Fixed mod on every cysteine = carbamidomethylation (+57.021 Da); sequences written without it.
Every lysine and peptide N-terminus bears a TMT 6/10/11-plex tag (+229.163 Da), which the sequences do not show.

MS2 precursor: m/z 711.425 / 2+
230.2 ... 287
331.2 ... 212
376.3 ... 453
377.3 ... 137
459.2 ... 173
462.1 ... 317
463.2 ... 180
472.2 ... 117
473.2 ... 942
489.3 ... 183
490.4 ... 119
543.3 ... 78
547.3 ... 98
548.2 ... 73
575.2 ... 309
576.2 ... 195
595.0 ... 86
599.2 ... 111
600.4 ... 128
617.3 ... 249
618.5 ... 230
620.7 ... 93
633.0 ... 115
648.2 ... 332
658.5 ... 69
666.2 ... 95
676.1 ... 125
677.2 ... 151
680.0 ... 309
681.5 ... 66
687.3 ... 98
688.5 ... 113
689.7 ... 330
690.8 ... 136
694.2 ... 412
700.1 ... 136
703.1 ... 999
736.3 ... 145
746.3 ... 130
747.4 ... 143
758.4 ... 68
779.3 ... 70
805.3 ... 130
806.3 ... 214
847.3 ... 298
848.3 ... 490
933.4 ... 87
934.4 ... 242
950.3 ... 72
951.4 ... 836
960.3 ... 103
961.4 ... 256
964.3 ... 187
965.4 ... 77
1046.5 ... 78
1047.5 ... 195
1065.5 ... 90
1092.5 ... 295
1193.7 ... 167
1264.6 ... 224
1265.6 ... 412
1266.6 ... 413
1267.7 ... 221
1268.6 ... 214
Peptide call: TMITEQLK (prob. 99%)
Molecular formula: C57[13C]8H114N12[15N]2O18S
Theoretical neutral mass: 1420.8365 Da
Specificity: one end was not made by the enzyme
Annotation: 376.3 -> y1 | 489.3 -> y2 | 617.3 -> y3 | 746.3 -> y4 | 847.3 -> y5 | 960.3 -> y6 | 331.2 -> b1 | 462.1 -> b2 | 575.2 -> b3 | 676.1 -> b4 | 805.3 -> b5 | 933.4 -> b6 | 1046.5 -> b7 | 599.2 -> y3-H2O | 600.4 -> y3-NH3 | 658.5 -> b4-H2O | 547.3 -> a3 | 377.3 -> y1 iso1

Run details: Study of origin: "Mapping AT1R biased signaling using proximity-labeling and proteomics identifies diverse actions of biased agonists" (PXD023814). The sample was sourced from Homo sapiens. Doxycycline-induced AT1R-APEX cells, biotin-phenol/H2O2 labeling, TCA precipitation, streptavidin enrichment, LysC/trypsin on-bead digestion, SL-TMT labeling and pooling, Sep-Pak C18; Orbitrap Fusion / Fusion Lumos LC-MS/MS. The sample: material: cells (streptavidin-enriched proximity-labeled proteins); genotype: doxycycline-inducible AT1R-APEX overexpression; extract: biotin-streptavidin enrichment; method: TMT multiplexed labeling, Orbitrap. The digest was prepared with trypsin. Fragmentation used: CID. Expect fragment mass errors of up to 0.5 m/z.